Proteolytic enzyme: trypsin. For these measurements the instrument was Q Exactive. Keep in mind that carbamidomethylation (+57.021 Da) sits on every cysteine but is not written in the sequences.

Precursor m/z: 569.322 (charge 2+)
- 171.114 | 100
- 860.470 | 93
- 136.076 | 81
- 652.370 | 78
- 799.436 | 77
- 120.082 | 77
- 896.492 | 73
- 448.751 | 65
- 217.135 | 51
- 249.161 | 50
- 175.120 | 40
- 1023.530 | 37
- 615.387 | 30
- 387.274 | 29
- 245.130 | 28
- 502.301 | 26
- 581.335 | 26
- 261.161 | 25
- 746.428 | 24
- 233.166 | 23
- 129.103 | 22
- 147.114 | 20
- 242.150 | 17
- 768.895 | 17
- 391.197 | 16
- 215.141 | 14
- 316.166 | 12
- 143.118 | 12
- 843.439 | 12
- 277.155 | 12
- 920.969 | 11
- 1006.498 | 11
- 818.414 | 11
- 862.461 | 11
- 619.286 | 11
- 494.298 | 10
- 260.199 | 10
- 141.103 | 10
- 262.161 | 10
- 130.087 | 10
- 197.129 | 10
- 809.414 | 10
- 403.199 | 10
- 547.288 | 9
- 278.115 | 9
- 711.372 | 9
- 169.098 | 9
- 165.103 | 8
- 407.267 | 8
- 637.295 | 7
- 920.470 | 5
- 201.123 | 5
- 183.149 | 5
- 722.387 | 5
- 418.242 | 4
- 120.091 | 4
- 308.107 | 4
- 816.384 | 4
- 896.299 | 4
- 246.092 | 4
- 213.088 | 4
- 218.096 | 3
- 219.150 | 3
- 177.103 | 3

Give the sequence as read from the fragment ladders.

The precursor has m/z 569.322 and charge 2+, which gives a neutral mass of 1136.629 Da.

y series, reading in from the C-terminus, initial value water plus a proton (19.018):
y1 147.114: +128.096 = K
y2 260.199: +113.085 = L/I
y3 407.267: +147.068 = F
y4 494.298: +87.031 = S
y5 581.335: +87.037 = S
y6 652.370: +71.035 = A
y7 799.436: +147.066 = F
y8 896.492: +97.056 = P
Going from the last y ion to the whole peptide (MH+): 241.14 = a gap that fits L/I + Q (order open)

The b-ion series, read from the N-terminus, with a start of 1.007 (one proton):
b2 171.114: +170.107 = a gap that fits A + V, or G + L/I (order open)
b3 242.150: +71.036 = A

Together the steps give [gap 170.107]APFASSFLK, with each open stretch written as its mass. Any L could be I.

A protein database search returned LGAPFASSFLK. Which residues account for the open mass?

Gap 170.107 -> LG (170.106)
Peptide mass: 1136.623 Da (calculated).

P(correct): 0.99
What each peak is: F immonium (120.08); y(1)-H2O (129.10); y(1)-NH3 (130.09); internal AP-CO (141.10); a(2) (143.12); y(1) (147.11); internal AP (169.10); b(2) (171.11); internal PF-CO (217.14); internal FL-CO (233.17); b(3) (242.15); internal PF (245.13); y(2) (260.20); internal FL (261.16); internal APF (316.17); internal PFAS (403.20); y(3) (407.27); y(8) 2+ (448.75); y(4) (494.30); y(5) (581.34); y(6) (652.37); y(7) (799.44); y(8) (896.49)